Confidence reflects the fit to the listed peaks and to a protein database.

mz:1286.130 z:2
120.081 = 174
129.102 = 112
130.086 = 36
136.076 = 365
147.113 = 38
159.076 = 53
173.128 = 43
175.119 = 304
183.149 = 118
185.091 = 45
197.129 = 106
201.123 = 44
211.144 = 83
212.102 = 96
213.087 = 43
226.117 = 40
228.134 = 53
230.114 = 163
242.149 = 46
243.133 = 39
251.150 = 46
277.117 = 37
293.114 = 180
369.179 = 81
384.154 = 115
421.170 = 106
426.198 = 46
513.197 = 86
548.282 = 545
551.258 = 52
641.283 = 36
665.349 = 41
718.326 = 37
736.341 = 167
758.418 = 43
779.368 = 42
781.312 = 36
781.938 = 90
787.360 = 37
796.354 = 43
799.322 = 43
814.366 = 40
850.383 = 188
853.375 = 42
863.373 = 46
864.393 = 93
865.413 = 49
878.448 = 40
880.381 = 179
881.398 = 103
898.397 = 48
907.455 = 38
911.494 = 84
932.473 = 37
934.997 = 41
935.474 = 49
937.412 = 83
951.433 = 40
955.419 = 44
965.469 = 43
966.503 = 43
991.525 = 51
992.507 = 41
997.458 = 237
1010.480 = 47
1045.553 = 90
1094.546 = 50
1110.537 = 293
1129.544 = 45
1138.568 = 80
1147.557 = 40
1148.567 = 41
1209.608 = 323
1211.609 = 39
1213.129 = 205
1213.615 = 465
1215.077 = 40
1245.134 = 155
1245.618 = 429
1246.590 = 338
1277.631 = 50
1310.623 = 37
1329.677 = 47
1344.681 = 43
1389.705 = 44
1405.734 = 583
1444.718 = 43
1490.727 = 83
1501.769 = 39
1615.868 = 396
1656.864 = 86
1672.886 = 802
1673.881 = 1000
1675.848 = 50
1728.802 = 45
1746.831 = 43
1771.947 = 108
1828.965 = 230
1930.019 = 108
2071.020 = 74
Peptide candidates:
1. GYYEQTGVGPLPVVLFNGMPFER via the M+1 peak [90%]
Mods: none
Bonds covered: 15 of 22
Protein match: UDP-glucose:glycoprotein glucosyltransferase 1 (UGGT1, Q9NYU2)
Species: Homo sapiens
Neutral mass: 2570.245 Da (M+1 peak)
Interpreted peaks:
- 120.081: Imm-F
- 136.076: Imm-Y
- 159.076: internal TG
- 175.119: y1
- 183.149: internal PL-CO
- 197.129: internal PV
- 211.144: internal PL
- 212.102: internal QT-H2O
- 230.114: internal QT
- 277.117: internal FE
- 293.114: internal YE
- 384.154: b3
- 421.170: internal YEQ
- 513.197: b4
- 548.282: y4
- 718.326: y6-H2O
- 736.341: y6
- 781.312: b7-H2O
- 799.322: b7
- 850.383: y7
- 880.381: b8-H2O
- 898.397: b8
- 937.412: b9-H2O
- 955.419: b9
- 997.458: y8
- 1110.537: y9
- 1147.557: b11-H2O
- 1148.567: b11-H2O isotope
- 1209.608: y10
- 1405.734: y12
- 1501.769: y13-NH3
- 1615.868: y14
- 1672.886: y15
- 1673.881: y15 isotope
- 1771.947: y16
- 1828.965: y17
- 1930.019: y18

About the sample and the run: Sample: Homo sapiens. Recorded for this sample: run type: fraction series; strain: HEK293; material: cells; dose: 250 µg peptide; fraction: 03. Digestion of the proteins employed trypsin. Fragmentation was done with HCD.